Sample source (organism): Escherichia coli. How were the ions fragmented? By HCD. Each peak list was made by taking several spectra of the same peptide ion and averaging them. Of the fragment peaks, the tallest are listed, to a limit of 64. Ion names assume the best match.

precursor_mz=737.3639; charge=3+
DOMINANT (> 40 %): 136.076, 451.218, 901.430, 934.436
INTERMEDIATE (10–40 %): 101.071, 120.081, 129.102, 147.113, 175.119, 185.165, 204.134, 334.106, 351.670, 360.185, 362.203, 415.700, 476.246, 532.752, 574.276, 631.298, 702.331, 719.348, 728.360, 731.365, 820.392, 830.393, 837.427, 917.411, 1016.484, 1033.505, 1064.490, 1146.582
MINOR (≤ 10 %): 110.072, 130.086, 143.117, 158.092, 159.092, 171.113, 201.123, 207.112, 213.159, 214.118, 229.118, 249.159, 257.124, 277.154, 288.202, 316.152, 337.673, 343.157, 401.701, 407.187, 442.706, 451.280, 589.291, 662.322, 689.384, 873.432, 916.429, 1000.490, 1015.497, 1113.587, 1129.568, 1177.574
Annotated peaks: y1 = 147.113, y2 = 204.134, y4 = 362.203, y5 = 476.246, y6 = 662.322, y7 = 719.348, y8 = 820.392, y9 = 934.436, y10 = 1033.505, y11 = 1146.582, b5 = 574.276, b6 = 631.298, b6^2 = 316.152, b7 = 702.331, b7^2 = 351.670, b8 = 830.393, b8^2 = 415.700, b9 = 901.430, b9^2 = 451.218, b10 = 1064.490, b10^2 = 532.752, b11 = 1177.574, b11^2 = 589.291, y1-H2O = 129.102, y1-NH3 = 130.086, y9-H2O = 916.429, y9-NH3 = 917.411, y10-H2O = 1015.497, y10-NH3 = 1016.484, y11-NH3 = 1129.568, b7-NH3^2 = 343.157, b8-NH3^2 = 407.187, b9-CH4SO = 837.427, b9-NH3^2 = 442.706, b10-CH4SO = 1000.490, b11-CH4SO = 1113.587, a9 = 873.432, prec-H2O^3 = 731.365, int LV-CO = 185.165, int LV = 213.159, int VN = 214.118, int YL-CO = 249.159, int GAQ = 257.124, int YL = 277.154, imm(Q) = 101.071, imm(Y) = 136.076, imm(W) = 159.092
Peptide: RM[Oxidation]QAAGAQAYLVNTGWNGTGK
Certainty: 0.99
Formula: C94H148N30O30S | Protein match: Phosphoenolpyruvate carboxykinase (ATP) (pckA, P22259) | Protein positions: 428-448 | Organism: Escherichia coli